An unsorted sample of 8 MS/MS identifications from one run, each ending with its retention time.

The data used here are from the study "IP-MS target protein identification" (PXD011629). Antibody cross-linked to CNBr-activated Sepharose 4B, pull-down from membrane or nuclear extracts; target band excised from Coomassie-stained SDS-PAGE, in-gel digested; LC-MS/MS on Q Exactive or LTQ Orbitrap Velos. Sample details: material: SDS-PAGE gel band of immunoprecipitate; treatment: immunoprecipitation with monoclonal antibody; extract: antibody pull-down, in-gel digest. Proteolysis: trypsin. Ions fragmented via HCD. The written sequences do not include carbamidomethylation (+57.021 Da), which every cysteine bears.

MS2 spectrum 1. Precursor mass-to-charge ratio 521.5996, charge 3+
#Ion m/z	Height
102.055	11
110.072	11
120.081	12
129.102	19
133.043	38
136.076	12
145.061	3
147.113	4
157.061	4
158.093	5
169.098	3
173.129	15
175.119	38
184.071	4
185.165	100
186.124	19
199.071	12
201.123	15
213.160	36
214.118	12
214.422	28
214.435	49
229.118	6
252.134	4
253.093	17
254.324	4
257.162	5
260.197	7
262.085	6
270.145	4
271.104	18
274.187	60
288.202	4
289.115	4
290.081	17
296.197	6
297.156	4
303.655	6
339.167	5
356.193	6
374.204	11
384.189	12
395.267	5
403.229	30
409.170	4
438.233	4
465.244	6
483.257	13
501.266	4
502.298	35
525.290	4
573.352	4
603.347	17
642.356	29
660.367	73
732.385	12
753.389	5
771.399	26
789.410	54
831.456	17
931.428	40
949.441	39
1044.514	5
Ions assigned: 185.165 is a2; 660.367 is y6; 274.187 is y2; 789.410 is y7; 931.428 is y8-H2O; 949.441 is y8; 175.119 is y1; 133.043 is immonium C(cam); 213.160 is b2; 502.298 is y4; 403.229 is y3; 642.356 is y6-H2O; 771.399 is y7-H2O; 603.347 is y5; 290.081 is CE internal; 201.123 is SI internal; 173.129 is SI-CO internal; 483.257 is b6-H2O; 214.118 is VGG internal; 102.055 is immonium E; 262.085 is CE-CO internal; 229.118 is VE internal; 1044.514 is y9-H2O; 158.093 is y1-NH3; 257.162 is y2-NH3; 501.266 is b6; 289.115 is GGSS internal; 145.061 is GS internal
Candidate sequences: {"LVGGSSICEGTVEVR": 0.99}
RT (min): 38.7

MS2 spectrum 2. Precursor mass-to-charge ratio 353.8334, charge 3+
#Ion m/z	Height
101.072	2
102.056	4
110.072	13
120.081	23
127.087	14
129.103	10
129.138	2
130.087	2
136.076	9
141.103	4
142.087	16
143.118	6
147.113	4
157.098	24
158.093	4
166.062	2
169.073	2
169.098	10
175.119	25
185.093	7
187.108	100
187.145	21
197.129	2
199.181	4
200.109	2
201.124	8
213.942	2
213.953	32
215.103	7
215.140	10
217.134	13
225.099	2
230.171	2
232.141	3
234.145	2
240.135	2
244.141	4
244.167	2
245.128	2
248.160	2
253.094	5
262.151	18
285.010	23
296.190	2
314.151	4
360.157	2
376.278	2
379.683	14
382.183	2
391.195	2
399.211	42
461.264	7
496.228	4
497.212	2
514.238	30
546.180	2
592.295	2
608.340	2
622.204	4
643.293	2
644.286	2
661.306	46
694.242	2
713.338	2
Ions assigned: 187.108 is a2; 661.306 is y5; 399.211 is y3; 514.238 is y4; 175.119 is y1; 157.098 is SP-CO internal; 120.081 is immonium F; 262.151 is y2; 379.683 is y6²⁺; 110.072 is immonium H; 215.103 is b2; 185.093 is SP internal; 253.094 is DH internal; 244.141 is y2-H2O; 158.093 is y1-NH3; 496.228 is y4-H2O; 225.099 is HS internal; 643.293 is y5-H2O; 245.128 is y2-NH3; 382.183 is y3-NH3; 360.157 is PFD internal; 497.212 is y4-NH3; 200.109 is y3²⁺; 644.286 is y5-NH3
Candidate sequences: {"DVSPFDHSR": 0.99}
RT (min): 31.4

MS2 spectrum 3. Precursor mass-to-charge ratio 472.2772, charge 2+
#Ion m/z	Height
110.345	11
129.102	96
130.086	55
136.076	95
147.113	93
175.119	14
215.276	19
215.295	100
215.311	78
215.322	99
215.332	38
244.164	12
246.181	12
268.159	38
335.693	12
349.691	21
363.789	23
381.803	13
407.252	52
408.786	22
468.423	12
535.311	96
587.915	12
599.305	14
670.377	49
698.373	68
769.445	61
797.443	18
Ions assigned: 535.311 is b4; 129.102 is y1-H2O; 136.076 is immonium Y; 147.113 is y1; 698.373 is b5; 769.445 is a6; 130.086 is y1-NH3; 407.252 is b3; 670.377 is a5; 268.159 is b4²⁺; 349.691 is b5²⁺; 797.443 is b6; 246.181 is y2
Candidate sequences: {"RLHQYVK": 0.90}
RT (min): 22.7

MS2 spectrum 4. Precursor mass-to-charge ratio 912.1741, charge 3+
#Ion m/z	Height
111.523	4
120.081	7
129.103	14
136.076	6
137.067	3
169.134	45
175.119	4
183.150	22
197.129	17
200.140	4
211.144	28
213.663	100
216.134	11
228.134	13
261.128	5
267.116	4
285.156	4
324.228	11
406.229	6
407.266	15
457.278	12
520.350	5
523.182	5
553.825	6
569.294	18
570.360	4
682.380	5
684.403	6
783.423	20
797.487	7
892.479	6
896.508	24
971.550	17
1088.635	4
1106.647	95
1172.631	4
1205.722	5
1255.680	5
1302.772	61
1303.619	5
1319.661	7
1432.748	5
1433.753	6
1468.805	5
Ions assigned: 1106.647 is y10; 1302.772 is y12; 169.134 is PV-CO internal; 211.144 is LP internal; 896.508 is y8; 183.150 is LP-CO internal; 783.423 is y7; 569.294 is y5; 197.129 is PV internal; 971.550 is b10; 407.266 is LPVP internal; 129.103 is y1-H2O; 228.134 is LN internal; 457.278 is b5; 324.228 is PLL internal; 216.134 is b2; 1319.661 is b14; 797.487 is b8; 553.825 is y10²⁺; 406.229 is y4; 136.076 is immonium Y; 1433.753 is b15+i; 684.403 is b7; 261.128 is M(ox)L internal; 1432.748 is b15; 520.350 is PVPLL internal; 682.380 is y6; 1205.722 is y11; 1088.635 is y10-H2O; 200.140 is LN-CO internal; 1172.631 is b13; 570.360 is b6
Candidate sequences: {"SKGAILNISSGSGM(ox)LPVPLLTIYSATK": 0.99}
RT (min): 61.0

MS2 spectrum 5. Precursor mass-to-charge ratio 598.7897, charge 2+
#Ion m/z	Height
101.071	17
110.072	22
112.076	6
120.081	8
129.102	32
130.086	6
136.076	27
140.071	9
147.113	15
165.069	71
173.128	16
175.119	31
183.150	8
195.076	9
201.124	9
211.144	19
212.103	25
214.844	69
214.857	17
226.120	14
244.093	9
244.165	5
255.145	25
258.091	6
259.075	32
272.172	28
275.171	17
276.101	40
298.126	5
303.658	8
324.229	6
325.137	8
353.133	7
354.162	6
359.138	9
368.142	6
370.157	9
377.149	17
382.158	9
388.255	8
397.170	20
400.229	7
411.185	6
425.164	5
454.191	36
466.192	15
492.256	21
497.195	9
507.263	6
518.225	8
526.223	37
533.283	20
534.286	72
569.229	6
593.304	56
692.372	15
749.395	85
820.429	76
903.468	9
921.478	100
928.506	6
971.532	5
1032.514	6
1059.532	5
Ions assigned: 921.478 is y9; 749.395 is y7; 820.429 is y8; 593.304 is y5; 276.101 is b2; 259.075 is b2-NH3; 175.119 is y1; 272.172 is y2; 136.076 is immonium Y; 255.145 is y2-NH3; 212.103 is b2-CH4SO; 492.256 is y4; 377.149 is b3; 101.071 is immonium Q; 173.128 is VT-CO internal; 692.372 is y6; 201.124 is VT internal; 903.468 is y9-H2O; 359.138 is b3-H2O; 258.091 is b2-H2O; 1032.514 is y10-NH3
Candidate sequences: {"M(ox)QTAGVTGYPR": 0.99}
RT (min): 30.6

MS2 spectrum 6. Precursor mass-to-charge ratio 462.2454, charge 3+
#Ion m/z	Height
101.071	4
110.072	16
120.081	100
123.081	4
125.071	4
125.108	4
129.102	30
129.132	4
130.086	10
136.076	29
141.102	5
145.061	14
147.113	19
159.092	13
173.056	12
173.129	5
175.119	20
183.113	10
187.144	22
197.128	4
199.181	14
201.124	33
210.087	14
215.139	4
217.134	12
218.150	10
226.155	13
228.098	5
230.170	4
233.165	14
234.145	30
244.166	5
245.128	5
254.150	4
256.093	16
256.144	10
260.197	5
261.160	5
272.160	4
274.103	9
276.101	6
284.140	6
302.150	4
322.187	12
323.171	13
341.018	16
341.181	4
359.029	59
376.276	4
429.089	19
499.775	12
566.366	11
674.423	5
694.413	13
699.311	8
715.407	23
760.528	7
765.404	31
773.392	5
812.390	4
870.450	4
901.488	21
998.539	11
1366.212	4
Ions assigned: 765.404 is PWLRPD internal; 234.145 is y2; 129.102 is y1-H2O; 715.407 is y6; 901.488 is y7; 147.113 is y1; 256.093 is b3-H2O; 145.061 is a2; 159.092 is immonium W; 499.775 is y8²⁺; 173.056 is b2; 998.539 is y8; 130.086 is y1-NH3; 274.103 is b3; 254.150 is GTI-H2O internal; 272.160 is GTI internal
Candidate sequences: {"DGTIPWLRPDSK": 0.99}
RT (min): 48.4

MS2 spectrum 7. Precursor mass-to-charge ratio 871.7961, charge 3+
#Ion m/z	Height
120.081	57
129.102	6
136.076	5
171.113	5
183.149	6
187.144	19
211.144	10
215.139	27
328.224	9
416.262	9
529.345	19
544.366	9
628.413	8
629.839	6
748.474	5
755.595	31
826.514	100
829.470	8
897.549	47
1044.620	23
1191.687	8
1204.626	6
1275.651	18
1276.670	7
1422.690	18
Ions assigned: 826.514 is y8; 120.081 is immonium F; 897.549 is y9; 215.139 is b2; 1044.620 is y10; 529.345 is y5; 187.144 is a2; 1422.690 is b13; 1275.651 is b12; 416.262 is y4; 328.224 is b3; 1191.687 is y11; 628.413 is y6; 1204.626 is b11; 171.113 is LG internal; 748.474 is b7
Candidate sequences: {"TLLVIAHPDDEAM(ox)FFAPTVLGLAR": 0.99}
RT (min): 61.2

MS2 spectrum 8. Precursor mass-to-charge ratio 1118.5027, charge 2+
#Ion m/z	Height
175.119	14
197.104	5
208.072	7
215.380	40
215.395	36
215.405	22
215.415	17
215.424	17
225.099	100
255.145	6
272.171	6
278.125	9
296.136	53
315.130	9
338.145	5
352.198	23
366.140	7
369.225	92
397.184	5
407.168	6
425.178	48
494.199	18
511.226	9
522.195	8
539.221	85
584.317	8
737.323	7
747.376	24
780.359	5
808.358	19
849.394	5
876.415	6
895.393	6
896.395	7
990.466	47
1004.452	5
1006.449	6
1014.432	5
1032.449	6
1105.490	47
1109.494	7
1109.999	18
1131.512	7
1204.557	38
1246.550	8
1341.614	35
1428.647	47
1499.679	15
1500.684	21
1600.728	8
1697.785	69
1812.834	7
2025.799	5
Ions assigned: 225.099 is b2; 369.225 is y3; 539.221 is b5; 1697.785 is y15; 296.136 is b3; 425.178 is b4; 990.466 is y8; 1105.490 is y9; 1428.647 is y12; 1204.557 is y10; 1341.614 is y11; 747.376 is y6; 352.198 is y3-NH3; 1500.684 is y13+i; 808.358 is b8; 1109.999 is p-NH3²⁺; 1499.679 is y13; 175.119 is y1; 511.226 is a5; 278.125 is b3-H2O; 315.130 is AEN internal; 1600.728 is y14; 522.195 is b5-NH3; 1246.550 is b12; 584.317 is y5; 1109.494 is p-H2O²⁺; 737.323 is b7; 1131.512 is b11; 1032.449 is b10; 895.393 is b9; 272.171 is y2; 1006.449 is y18²⁺; 407.168 is b4-H2O; 255.145 is y2-NH3; 876.415 is y7; 397.184 is a4; 197.104 is a2; 849.394 is y15²⁺; 1004.452 is a10; 1014.432 is b10-H2O; 780.359 is a8; 338.145 is HAE internal
Candidate sequences: {"SHAENPTASHVDNEYSQPPR": 0.99}
RT (min): 28.3